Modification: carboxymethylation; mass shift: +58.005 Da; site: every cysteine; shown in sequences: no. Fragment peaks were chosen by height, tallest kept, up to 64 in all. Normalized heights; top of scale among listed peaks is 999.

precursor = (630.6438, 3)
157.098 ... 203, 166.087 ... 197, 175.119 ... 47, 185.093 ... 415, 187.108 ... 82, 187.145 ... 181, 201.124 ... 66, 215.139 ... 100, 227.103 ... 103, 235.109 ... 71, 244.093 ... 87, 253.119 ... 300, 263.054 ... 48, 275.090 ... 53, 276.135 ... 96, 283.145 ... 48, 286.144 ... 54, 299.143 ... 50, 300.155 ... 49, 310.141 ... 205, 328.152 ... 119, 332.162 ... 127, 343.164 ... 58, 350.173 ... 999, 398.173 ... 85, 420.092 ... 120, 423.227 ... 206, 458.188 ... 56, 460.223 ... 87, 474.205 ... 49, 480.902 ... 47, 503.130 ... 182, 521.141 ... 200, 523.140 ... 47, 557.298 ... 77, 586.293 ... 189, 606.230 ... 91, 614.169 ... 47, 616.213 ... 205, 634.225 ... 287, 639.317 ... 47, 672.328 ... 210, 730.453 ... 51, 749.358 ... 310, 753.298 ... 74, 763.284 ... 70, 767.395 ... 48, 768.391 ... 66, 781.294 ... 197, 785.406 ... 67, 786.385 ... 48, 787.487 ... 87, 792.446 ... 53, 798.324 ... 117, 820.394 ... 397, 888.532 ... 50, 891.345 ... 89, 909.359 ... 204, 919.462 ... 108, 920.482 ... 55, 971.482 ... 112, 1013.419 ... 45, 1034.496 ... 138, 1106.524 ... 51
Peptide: TLNEVDIADVAYYFEK, confident, 99%
Modifications: none
Formula: C87H128N18O29
Calculated monoisotopic mass: 1888.9095 Da
Explained intensity: 30%
Precursor neutral mass: 1888.910 Da
Matched peaks: a2+ = 187.145, b2+ = 215.139, int ADV = 286.144, int DIA = 300.155, int NEV = 343.164, int AYY = 398.173, y3+ = 423.227, int YYF = 474.205, b5+ = 557.298, y4+ = 586.293, b6+ = 672.328, y5+ = 749.358, b7-H2O+ = 767.395, b7-NH3+ = 768.391, b7+ = 785.406, y6+ = 820.394, y7+ = 919.462, b9+ = 971.482, y8+ = 1034.496

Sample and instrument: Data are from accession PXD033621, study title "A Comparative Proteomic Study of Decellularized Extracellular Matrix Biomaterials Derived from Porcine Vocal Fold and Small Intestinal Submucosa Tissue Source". Organism: Sus scrofa. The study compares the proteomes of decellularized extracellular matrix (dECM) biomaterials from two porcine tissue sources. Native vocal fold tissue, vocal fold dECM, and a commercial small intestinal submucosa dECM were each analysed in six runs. Sample details: material: vocal fold; treatment: decellularized. Digestion enzyme: trypsin. Run on Orbitrap Fusion.